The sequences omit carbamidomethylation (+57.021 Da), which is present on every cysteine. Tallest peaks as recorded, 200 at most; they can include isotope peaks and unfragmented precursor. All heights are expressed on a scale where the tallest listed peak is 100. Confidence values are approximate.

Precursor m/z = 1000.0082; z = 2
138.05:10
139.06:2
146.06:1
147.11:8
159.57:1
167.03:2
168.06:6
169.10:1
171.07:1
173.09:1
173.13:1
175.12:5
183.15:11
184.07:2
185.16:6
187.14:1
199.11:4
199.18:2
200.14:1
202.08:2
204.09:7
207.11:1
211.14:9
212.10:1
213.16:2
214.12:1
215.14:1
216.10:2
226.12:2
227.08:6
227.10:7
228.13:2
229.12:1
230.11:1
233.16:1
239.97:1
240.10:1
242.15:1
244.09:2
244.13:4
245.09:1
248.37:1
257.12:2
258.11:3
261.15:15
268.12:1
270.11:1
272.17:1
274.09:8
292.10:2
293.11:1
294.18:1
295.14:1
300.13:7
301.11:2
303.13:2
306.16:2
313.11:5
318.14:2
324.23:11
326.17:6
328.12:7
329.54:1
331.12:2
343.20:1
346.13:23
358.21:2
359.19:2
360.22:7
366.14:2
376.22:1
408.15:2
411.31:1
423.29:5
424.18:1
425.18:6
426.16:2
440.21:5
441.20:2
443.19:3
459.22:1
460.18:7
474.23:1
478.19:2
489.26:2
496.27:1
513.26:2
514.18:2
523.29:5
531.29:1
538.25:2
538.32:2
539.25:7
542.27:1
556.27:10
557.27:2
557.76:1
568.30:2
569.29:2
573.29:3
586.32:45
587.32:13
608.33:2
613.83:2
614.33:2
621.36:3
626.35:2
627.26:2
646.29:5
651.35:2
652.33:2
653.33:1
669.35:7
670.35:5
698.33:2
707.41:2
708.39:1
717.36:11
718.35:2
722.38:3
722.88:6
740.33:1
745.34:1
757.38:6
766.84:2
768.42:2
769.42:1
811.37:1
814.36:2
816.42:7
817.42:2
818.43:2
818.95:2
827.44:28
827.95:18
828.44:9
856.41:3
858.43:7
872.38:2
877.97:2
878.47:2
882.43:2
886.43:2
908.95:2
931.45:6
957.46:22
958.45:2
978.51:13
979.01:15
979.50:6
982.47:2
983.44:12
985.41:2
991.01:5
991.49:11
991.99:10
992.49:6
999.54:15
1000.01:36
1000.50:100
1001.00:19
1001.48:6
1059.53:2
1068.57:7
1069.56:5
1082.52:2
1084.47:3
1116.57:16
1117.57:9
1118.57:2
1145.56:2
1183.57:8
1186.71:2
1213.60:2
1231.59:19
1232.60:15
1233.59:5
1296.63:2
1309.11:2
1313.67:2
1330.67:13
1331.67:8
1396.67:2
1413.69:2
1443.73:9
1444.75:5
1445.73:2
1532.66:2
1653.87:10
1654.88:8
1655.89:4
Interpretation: [Carbamyl]-SNTPILVDGKDVMPEVNK - 99%
Modified residues: carbamylation on the N-terminus
Precursor error: -3.7 ppm
Share of listed intensity explained: 55%
Protein match: Glucose-6-phosphate isomerase (GPI, P06744)
Measured neutral mass: 1998.002 Da
Peak labels:
  586.32 y_5+
  1000.01 precursor++
  827.44 y_15++
  346.13 b_3+
  1231.59 y_11+
  827.95 y_15++ 13C
  1116.57 y_10+
  261.15 y_2+
  1232.60 y_11+ 13C
  587.32 y_5+ 13C
  1330.67 y_12+
  324.23 int PIL
  991.49 precursor-NH3++
  717.36 y_6+
  183.15 int PI-CO
  556.27 b_5+
  991.99 precursor-NH3++ 13C
  1653.87 y_15+
  828.44 y_15++ 13C2
  211.14 int PI
  1117.57 y_10+ 13C
  1443.73 y_13+
  1331.67 y_12+ 13C
  1654.88 y_15+ 13C
  147.11 y_1+
  816.42 y_7+
  227.10 int PE
  360.22 y_3+
  539.25 b_5-NH3+
  1068.57 b_10+
  669.35 b_6+
  328.12 b_3-H2O+
  185.16 int LV-CO
  931.45 y_8+
  326.17 int PEV
  992.49 precursor-NH3++ 13C2
  425.18 b_4-H2O+
  227.08 b_2-H2O+
  1444.75 y_13+ 13C
  670.35 b_6+ 13C
  991.01 precursor-H2O++
  440.21 int PEVN
  423.29 int PILV
  244.13 y_2-NH3+
  1655.89 y_15+ 13C2
  199.11 int TP
  443.19 b_4+
  722.38 y_13++
  651.35 b_6-H2O+
  568.30 y_5-H2O+
  1118.57 y_10+ 13C2
  652.33 b_6-NH3+
  878.47 y_16++ 13C
  538.32 int PILVD
  1213.60 y_11-H2O+
  877.97 y_16++
  213.16 int LV
  1059.53 y_9+
  1413.69 b_13+
  768.42 b_7+
  817.42 y_7+ 13C
  818.95 y_15-NH3++
  1396.67 b_13-NH3+
  538.25 b_5-H2O+
  489.26 y_4+
  569.29 y_5-NH3+
  216.10 int NT
  318.14 a_3+
  818.43 y_7+ 13C2
  426.16 b_4-NH3+
  557.27 b_5+ 13C
  214.12 int VN
  769.42 b_7+ 13C
  653.33 b_6-NH3+ 13C
  245.09 b_2+
  474.23 int KDVM
  343.20 y_3-NH3+
  229.12 int EV

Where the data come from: Sample species: Homo sapiens. Conditions of this sample: material: glioblastoma cell line cells. Ions fragmented via HCD.